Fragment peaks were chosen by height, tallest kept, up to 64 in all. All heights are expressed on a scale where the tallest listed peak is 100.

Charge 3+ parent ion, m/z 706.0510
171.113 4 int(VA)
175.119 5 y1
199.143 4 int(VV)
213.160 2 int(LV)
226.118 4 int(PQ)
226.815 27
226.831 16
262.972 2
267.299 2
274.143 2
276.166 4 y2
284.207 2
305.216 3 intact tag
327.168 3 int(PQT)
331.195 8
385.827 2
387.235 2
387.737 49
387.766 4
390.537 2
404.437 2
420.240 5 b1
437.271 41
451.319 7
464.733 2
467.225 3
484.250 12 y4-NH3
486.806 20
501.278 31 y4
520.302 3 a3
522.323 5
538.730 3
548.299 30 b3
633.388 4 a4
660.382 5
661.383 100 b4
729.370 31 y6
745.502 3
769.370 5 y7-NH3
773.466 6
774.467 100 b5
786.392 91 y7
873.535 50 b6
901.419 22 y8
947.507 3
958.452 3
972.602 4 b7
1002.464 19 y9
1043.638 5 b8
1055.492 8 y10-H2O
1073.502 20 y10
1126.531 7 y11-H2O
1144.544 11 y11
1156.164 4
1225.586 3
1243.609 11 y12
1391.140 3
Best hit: [+304.2071]-DGAILVVAATDGPMPQTR (99%)
Chemical formula: C85[13C]7H155N23[15N]2O29S | Theoretical neutral mass: 2115.1319 Da | Precursor mass error: -0.3 ppm | Cleavages seen: 14 of 17

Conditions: Proteolytic enzyme: trypsin. Which instrument? Orbitrap Fusion Lumos.